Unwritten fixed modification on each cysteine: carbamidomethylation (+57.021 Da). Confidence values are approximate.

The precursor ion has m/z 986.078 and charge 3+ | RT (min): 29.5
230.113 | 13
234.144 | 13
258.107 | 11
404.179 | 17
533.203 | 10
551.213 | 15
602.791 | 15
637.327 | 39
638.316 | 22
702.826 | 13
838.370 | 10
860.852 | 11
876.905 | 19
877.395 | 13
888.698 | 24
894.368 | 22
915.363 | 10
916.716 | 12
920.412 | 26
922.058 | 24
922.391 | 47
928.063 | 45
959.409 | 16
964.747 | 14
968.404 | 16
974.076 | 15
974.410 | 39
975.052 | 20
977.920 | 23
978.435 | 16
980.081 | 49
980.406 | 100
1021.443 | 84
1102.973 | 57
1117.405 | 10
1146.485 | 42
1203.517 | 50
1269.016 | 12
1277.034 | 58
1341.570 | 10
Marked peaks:
m/z 980.406: parent-NH3^3+
m/z 1021.443: y19^2+
m/z 1277.034: y23^2+
m/z 1102.973: y20^2+
m/z 1203.517: y22^2+
m/z 980.081: parent-H2O^3+
m/z 928.063: y25^3+
m/z 1146.485: y21^2+
m/z 920.412: y17^2+
m/z 977.920: y18^2+
m/z 638.316: y12^2+
m/z 876.905: y16^2+
m/z 404.179: b4
m/z 602.791: y11^2+
m/z 551.213: b5
m/z 964.747: parent-CH4SO^3+
m/z 234.144: y2
m/z 230.113: int TQ
m/z 702.826: y13^2+
m/z 258.107: b3-H2O
m/z 915.363: b8
m/z 533.203: b5-H2O
m/z 1117.405: b10
Proposed sequence: SSTQM[Oxidation]NSYSDSGYQEAGSFHNSQNVSK
Confidence: 0.90
Modified residues: oxidation on M5
Formula: C120H178N36O50S
Matched intensity: 67%
Bonds covered: 13 of 26
From protein: Plakophilin-4 (PKP4, Q99569)
Location: 145-171
Species: Homo sapiens
Neutral mass: 2955.212 Da
Stretches of unproven order: T3-Q4, G12-Q14, G17-V25, S26-K27

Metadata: The sample originates from Homo sapiens. The protease here was trypsin. Acquired with HCD fragmentation.